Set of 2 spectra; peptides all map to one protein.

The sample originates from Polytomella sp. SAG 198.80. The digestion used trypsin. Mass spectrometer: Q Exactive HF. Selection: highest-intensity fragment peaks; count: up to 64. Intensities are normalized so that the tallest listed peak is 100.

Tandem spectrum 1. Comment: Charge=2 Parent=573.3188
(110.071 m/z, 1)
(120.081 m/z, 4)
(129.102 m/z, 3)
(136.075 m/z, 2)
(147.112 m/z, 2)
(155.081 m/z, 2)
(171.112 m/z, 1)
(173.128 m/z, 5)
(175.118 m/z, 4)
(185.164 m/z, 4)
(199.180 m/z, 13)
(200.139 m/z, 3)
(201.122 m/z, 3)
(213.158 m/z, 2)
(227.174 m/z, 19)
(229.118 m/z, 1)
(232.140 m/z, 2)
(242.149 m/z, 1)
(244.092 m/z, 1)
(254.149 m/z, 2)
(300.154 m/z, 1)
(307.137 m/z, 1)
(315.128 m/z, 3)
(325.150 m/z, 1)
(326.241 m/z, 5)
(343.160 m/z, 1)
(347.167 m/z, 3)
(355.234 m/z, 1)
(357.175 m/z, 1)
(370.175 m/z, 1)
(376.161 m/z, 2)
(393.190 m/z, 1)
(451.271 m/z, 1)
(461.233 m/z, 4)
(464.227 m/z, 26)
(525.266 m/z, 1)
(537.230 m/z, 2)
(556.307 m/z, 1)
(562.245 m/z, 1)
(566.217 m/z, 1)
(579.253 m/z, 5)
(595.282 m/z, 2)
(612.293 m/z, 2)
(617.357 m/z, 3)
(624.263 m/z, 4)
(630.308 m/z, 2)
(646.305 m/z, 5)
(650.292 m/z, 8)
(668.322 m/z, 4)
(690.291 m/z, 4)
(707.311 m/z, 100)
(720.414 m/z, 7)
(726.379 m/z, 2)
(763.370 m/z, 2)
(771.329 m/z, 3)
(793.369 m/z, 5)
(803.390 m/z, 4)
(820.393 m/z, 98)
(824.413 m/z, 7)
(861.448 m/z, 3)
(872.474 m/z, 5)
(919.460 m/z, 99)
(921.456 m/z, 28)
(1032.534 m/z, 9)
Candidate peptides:
- ILVIGADAMSR: very strong, 99%
Explained peaks: 175.118 y1; 393.190 y3; 464.227 y4; 579.253 y5; 650.292 y6; 707.311 y7; 820.393 y8; 919.460 y9; 227.174 b2; 326.241 b3; 376.161 y3-NH3; 690.291 y7-NH3; 199.180 a2; 171.112 internal-IG; 185.164 internal-LV-CO; 213.158 internal-LV; 242.149 internal-IGA; 244.092 internal-GAD; 315.128 internal-GADA; 357.175 internal-IGAD

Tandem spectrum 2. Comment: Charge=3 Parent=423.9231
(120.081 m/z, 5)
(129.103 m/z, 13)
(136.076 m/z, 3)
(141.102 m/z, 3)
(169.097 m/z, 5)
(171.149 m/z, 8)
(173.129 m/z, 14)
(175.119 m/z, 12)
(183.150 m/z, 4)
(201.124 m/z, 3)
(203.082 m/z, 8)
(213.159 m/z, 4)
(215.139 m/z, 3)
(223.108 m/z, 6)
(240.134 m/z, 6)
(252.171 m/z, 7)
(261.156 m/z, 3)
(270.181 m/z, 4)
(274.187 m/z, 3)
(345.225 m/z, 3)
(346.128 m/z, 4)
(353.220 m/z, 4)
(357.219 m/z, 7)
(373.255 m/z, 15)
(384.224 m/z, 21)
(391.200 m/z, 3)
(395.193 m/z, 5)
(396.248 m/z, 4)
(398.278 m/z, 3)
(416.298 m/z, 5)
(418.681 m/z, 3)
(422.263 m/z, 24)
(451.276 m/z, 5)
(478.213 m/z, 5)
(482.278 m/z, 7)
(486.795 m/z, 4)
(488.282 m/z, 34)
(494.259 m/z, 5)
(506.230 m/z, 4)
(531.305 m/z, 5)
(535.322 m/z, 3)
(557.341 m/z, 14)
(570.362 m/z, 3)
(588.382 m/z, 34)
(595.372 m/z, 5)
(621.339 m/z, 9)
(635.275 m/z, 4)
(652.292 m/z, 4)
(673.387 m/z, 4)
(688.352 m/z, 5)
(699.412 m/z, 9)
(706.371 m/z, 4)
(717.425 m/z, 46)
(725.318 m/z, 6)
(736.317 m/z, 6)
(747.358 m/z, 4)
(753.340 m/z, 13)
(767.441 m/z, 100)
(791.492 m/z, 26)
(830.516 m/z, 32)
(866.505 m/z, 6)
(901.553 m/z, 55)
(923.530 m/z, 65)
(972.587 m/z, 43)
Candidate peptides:
- TVPAALETALKR: very strong, 99%
Explained peaks: 175.119 y1; 416.298 y3; 588.382 y5; 717.425 y6; 830.516 y7; 901.553 y8; 451.276 y8^2; 972.587 y9; 486.795 y9^2; 535.322 y10^2; 357.219 y10^3; 201.124 b2; 699.412 y6-H2O; 173.129 a2; 270.181 a3; 240.134 internal-PAA; 353.220 internal-PAAL

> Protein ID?
beta-ketoacyl-[acyl-carrier-protein] synthase III (PPAR00522_LOCUS7390, A0A7S0USX3, Polytomella parva).

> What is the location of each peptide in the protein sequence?
ILVIGADAMSR (185-195), TVPAALETALKR (301-312).

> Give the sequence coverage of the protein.
23 of 402 residues, which is 6%.